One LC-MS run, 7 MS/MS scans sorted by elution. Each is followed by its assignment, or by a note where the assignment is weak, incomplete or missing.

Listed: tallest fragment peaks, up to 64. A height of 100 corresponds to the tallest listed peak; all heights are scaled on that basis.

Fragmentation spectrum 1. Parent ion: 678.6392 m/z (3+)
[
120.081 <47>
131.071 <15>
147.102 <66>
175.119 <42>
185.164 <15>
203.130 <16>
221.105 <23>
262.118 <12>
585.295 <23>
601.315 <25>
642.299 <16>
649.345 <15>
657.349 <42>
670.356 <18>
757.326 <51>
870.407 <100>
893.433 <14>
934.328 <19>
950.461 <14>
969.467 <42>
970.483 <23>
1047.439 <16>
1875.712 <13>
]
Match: HSYWMC[Carbamidomethyl]SIVLDNSEHR (confidence 0.90)
Peak labels:
[
120.081 <47> "unassigned"
131.071 <15> "unassigned"
147.102 <66> "unassigned"
175.119 <42> "y1"
185.164 <15> "unassigned"
203.130 <16> "unassigned"
221.105 <23> "unassigned"
262.118 <12> "unassigned"
585.295 <23> "y10²⁺"
601.315 <25> "unassigned"
642.299 <16> "y5"
649.345 <15> "unassigned"
657.349 <42> "unassigned"
670.356 <18> "unassigned"
757.326 <51> "y6"
870.407 <100> "y7"
893.433 <14> "unassigned"
934.328 <19> "b7-H2O"
950.461 <14> "unassigned"
969.467 <42> "y8"
970.483 <23> "unassigned"
1047.439 <16> "unassigned"
1875.712 <13> "unassigned"
]

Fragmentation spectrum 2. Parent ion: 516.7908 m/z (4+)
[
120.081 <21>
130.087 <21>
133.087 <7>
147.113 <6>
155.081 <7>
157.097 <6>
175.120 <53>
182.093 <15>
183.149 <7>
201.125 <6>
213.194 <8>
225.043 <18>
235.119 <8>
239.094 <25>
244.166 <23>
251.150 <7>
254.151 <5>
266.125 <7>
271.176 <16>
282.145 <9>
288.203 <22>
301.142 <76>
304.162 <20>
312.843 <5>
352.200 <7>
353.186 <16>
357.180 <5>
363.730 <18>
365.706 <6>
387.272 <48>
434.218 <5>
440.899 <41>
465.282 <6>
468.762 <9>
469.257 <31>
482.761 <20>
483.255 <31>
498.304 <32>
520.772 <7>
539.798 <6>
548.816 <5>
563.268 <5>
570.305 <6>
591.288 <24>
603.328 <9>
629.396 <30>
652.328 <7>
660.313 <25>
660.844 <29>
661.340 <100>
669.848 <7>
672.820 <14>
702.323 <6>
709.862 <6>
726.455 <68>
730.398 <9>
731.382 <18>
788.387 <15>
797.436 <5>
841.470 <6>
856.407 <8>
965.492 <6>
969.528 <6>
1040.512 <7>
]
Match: QAVALHQPHLQDPLEVLR (confidence 0.90)
Peak labels:
[
120.081 <21> "unassigned"
130.087 <21> "unassigned"
133.087 <7> "unassigned"
147.113 <6> "unassigned"
155.081 <7> "unassigned"
157.097 <6> "unassigned"
175.120 <53> "y1"
182.093 <15> "b2-H2O"
183.149 <7> "unassigned"
201.125 <6> "unassigned"
213.194 <8> "unassigned"
225.043 <18> "unassigned"
235.119 <8> "int(PH)"
239.094 <25> "unassigned"
244.166 <23> "unassigned"
251.150 <7> "int(LH)"
254.151 <5> "unassigned"
266.125 <7> "int(HQ)"
271.176 <16> "a3"
282.145 <9> "b3-NH3"
288.203 <22> "y2"
301.142 <76> "unassigned"
304.162 <20> "unassigned"
312.843 <5> "unassigned"
352.200 <7> "b4-H2O"
353.186 <16> "b4-NH3"
357.180 <5> "int(LQD)"
363.730 <18> "y6²⁺"
365.706 <6> "b7-H2O²⁺"
387.272 <48> "y3"
434.218 <5> "unassigned"
440.899 <41> "unassigned"
465.282 <6> "b5-H2O"
468.762 <9> "unassigned"
469.257 <31> "unassigned"
482.761 <20> "b9-H2O²⁺"
483.255 <31> "b9-NH3²⁺"
498.304 <32> "y4-H2O"
520.772 <7> "unassigned"
539.798 <6> "b10-NH3²⁺"
548.816 <5> "unassigned"
563.268 <5> "unassigned"
570.305 <6> "unassigned"
591.288 <24> "int(PHLQD)"
603.328 <9> "b6-NH3"
629.396 <30> "y5"
652.328 <7> "unassigned"
660.313 <25> "unassigned"
660.844 <29> "b12-H2O²⁺"
661.340 <100> "b12-NH3²⁺"
669.848 <7> "b12²⁺"
672.820 <14> "unassigned"
702.323 <6> "unassigned"
709.862 <6> "b13-NH3²⁺"
726.455 <68> "y6"
730.398 <9> "b7-H2O"
731.382 <18> "b7-NH3"
788.387 <15> "unassigned"
797.436 <5> "unassigned"
841.470 <6> "y7"
856.407 <8> "unassigned"
965.492 <6> "b9-NH3"
969.528 <6> "y8"
1040.512 <7> "unassigned"
]

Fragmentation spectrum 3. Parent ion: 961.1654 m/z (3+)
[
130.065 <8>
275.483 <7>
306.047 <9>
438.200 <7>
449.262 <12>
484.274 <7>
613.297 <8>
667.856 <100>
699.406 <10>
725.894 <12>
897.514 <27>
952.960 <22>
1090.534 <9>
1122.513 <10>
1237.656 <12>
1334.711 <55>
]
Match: FATGELLTGEAWSIAPPENPPGTGTLVR (confidence 0.60)
Peak labels:
[
130.065 <8> "unassigned"
275.483 <7> "unassigned"
306.047 <9> "unassigned"
438.200 <7> "int(PPEN)"
449.262 <12> "y9²⁺"
484.274 <7> "unassigned"
613.297 <8> "unassigned"
667.856 <100> "y13²⁺"
699.406 <10> "unassigned"
725.894 <12> "unassigned"
897.514 <27> "y9"
952.960 <22> "unassigned"
1090.534 <9> "b11"
1122.513 <10> "unassigned"
1237.656 <12> "y12"
1334.711 <55> "y13"
]

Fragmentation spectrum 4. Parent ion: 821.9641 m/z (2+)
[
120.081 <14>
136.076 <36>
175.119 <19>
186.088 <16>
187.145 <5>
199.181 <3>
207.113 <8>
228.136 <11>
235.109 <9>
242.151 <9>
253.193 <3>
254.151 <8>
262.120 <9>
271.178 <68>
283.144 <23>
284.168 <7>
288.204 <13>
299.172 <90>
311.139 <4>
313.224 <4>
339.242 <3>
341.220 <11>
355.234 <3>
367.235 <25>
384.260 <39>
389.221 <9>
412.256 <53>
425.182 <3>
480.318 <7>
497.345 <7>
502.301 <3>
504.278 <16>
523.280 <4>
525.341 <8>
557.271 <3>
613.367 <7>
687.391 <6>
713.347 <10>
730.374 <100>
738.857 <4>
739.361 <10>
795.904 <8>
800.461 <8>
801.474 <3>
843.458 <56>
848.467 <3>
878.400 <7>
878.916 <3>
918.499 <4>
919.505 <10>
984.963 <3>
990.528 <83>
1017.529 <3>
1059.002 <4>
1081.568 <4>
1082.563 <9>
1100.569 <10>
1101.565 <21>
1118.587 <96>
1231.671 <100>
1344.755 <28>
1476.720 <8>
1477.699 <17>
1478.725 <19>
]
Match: AGGLIIQFLPESELR (confidence 0.99)
Peak labels:
[
120.081 <14> "imm F"
136.076 <36> "unassigned"
175.119 <19> "y1"
186.088 <16> "b3"
187.145 <5> "unassigned"
199.181 <3> "unassigned"
207.113 <8> "unassigned"
228.136 <11> "int(GGL)"
235.109 <9> "unassigned"
242.151 <9> "int(IQ)"
253.193 <3> "unassigned"
254.151 <8> "unassigned"
262.120 <9> "unassigned"
271.178 <68> "y2-NH3"
283.144 <23> "unassigned"
284.168 <7> "unassigned"
288.204 <13> "y2"
299.172 <90> "b4"
311.139 <4> "unassigned"
313.224 <4> "unassigned"
339.242 <3> "unassigned"
341.220 <11> "int(GGLI)"
355.234 <3> "int(IIQ)"
367.235 <25> "unassigned"
384.260 <39> "a5"
389.221 <9> "int(IQF)"
412.256 <53> "b5"
425.182 <3> "unassigned"
480.318 <7> "unassigned"
497.345 <7> "a6"
502.301 <3> "int(IIQF)"
504.278 <16> "y4"
523.280 <4> "unassigned"
525.341 <8> "b6"
557.271 <3> "unassigned"
613.367 <7> "unassigned"
687.391 <6> "unassigned"
713.347 <10> "y6-NH3"
730.374 <100> "y6"
738.857 <4> "unassigned"
739.361 <10> "unassigned"
795.904 <8> "unassigned"
800.461 <8> "b8"
801.474 <3> "unassigned"
843.458 <56> "y7"
848.467 <3> "unassigned"
878.400 <7> "unassigned"
878.916 <3> "unassigned"
918.499 <4> "unassigned"
919.505 <10> "unassigned"
984.963 <3> "unassigned"
990.528 <83> "y8"
1017.529 <3> "unassigned"
1059.002 <4> "unassigned"
1081.568 <4> "unassigned"
1082.563 <9> "unassigned"
1100.569 <10> "y9-H2O"
1101.565 <21> "y9-NH3"
1118.587 <96> "y9"
1231.671 <100> "y10"
1344.755 <28> "y11"
1476.720 <8> "unassigned"
1477.699 <17> "unassigned"
1478.725 <19> "unassigned"
]

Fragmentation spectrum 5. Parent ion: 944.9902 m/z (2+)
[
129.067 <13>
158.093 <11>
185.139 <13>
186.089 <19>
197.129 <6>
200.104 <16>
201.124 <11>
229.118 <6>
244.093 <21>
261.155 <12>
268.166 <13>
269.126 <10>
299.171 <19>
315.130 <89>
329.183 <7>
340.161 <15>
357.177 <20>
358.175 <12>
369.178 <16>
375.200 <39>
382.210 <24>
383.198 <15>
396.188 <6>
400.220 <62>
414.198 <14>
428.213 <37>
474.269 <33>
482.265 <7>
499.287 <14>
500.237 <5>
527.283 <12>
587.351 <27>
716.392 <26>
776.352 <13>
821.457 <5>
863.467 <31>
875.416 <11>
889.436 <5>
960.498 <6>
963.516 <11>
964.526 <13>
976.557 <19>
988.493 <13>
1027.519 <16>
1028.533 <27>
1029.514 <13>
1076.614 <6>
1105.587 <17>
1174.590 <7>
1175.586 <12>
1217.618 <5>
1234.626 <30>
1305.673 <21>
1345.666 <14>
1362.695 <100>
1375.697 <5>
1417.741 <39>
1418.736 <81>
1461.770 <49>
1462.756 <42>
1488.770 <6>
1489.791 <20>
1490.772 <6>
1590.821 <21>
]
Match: AGADIVGAEELFEIVNGGK (confidence 0.99)
Peak labels:
[
129.067 <13> "b2"
158.093 <11> "unassigned"
185.139 <13> "unassigned"
186.089 <19> "unassigned"
197.129 <6> "unassigned"
200.104 <16> "b3"
201.124 <11> "int(DI-CO)"
229.118 <6> "int(DI)"
244.093 <21> "int(GAD)"
261.155 <12> "y3"
268.166 <13> "unassigned"
269.126 <10> "unassigned"
299.171 <19> "unassigned"
315.130 <89> "b4"
329.183 <7> "unassigned"
340.161 <15> "unassigned"
357.177 <20> "int(GADI)"
358.175 <12> "y4-NH3"
369.178 <16> "unassigned"
375.200 <39> "y4"
382.210 <24> "unassigned"
383.198 <15> "unassigned"
396.188 <6> "unassigned"
400.220 <62> "a5"
414.198 <14> "unassigned"
428.213 <37> "b5"
474.269 <33> "y5"
482.265 <7> "unassigned"
499.287 <14> "a6"
500.237 <5> "unassigned"
527.283 <12> "b6"
587.351 <27> "y6"
716.392 <26> "y7"
776.352 <13> "unassigned"
821.457 <5> "unassigned"
863.467 <31> "y8"
875.416 <11> "unassigned"
889.436 <5> "unassigned"
960.498 <6> "unassigned"
963.516 <11> "unassigned"
964.526 <13> "unassigned"
976.557 <19> "y9"
988.493 <13> "unassigned"
1027.519 <16> "unassigned"
1028.533 <27> "unassigned"
1029.514 <13> "unassigned"
1076.614 <6> "unassigned"
1105.587 <17> "y10"
1174.590 <7> "unassigned"
1175.586 <12> "unassigned"
1217.618 <5> "y11-NH3"
1234.626 <30> "y11"
1305.673 <21> "y12"
1345.666 <14> "y13-NH3"
1362.695 <100> "y13"
1375.697 <5> "unassigned"
1417.741 <39> "unassigned"
1418.736 <81> "unassigned"
1461.770 <49> "y14"
1462.756 <42> "unassigned"
1488.770 <6> "unassigned"
1489.791 <20> "unassigned"
1490.772 <6> "unassigned"
1590.821 <21> "unassigned"
]

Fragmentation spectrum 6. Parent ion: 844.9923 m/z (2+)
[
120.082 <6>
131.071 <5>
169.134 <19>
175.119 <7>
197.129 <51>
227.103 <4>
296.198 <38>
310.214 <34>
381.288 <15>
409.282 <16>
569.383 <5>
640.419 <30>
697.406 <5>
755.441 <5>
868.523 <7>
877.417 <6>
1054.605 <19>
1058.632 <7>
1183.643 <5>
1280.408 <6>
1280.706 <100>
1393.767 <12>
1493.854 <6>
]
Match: VPVLPEWIDAPLLAR (confidence 0.99)
Peak labels:
[
120.082 <6> "unassigned"
131.071 <5> "unassigned"
169.134 <19> "a2"
175.119 <7> "y1"
197.129 <51> "b2"
227.103 <4> "int(PE)"
296.198 <38> "b3"
310.214 <34> "int(PVL)"
381.288 <15> "a4"
409.282 <16> "b4"
569.383 <5> "y5"
640.419 <30> "y6"
697.406 <5> "y12²⁺"
755.441 <5> "y7"
868.523 <7> "y8"
877.417 <6> "unassigned"
1054.605 <19> "y9"
1058.632 <7> "unassigned"
1183.643 <5> "y10"
1280.408 <6> "unassigned"
1280.706 <100> "y11"
1393.767 <12> "y12"
1493.854 <6> "unassigned"
]

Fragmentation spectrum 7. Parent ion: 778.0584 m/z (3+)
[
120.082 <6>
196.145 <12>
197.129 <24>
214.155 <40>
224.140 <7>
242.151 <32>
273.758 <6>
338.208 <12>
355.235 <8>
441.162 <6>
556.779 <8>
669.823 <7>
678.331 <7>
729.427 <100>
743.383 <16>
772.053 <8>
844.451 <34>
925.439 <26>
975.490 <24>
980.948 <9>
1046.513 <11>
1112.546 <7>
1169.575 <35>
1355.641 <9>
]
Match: QLLQFFEAWGHMDPATLTAR (confidence 0.90)
Peak labels:
[
120.082 <6> "imm F"
196.145 <12> "unassigned"
197.129 <24> "unassigned"
214.155 <40> "a2"
224.140 <7> "b2-H2O"
242.151 <32> "b2"
273.758 <6> "unassigned"
338.208 <12> "b3-NH3"
355.235 <8> "b3"
441.162 <6> "unassigned"
556.779 <8> "y10²⁺"
669.823 <7> "y12-NH3²⁺"
678.331 <7> "y12²⁺"
729.427 <100> "y7"
743.383 <16> "unassigned"
772.053 <8> "parent-H2O³⁺"
844.451 <34> "y8"
925.439 <26> "y16²⁺"
975.490 <24> "y9"
980.948 <9> "y17-NH3²⁺"
1046.513 <11> "unassigned"
1112.546 <7> "y10"
1169.575 <35> "y11"
1355.641 <9> "y12"
]

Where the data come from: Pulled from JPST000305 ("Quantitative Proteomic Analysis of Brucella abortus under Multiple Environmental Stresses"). Sample source (organism): Brucella abortus. Recorded for this sample: strain: 104-M; material: cells. Cleavage enzyme: trypsin. Mass spectrometer used: Q Exactive.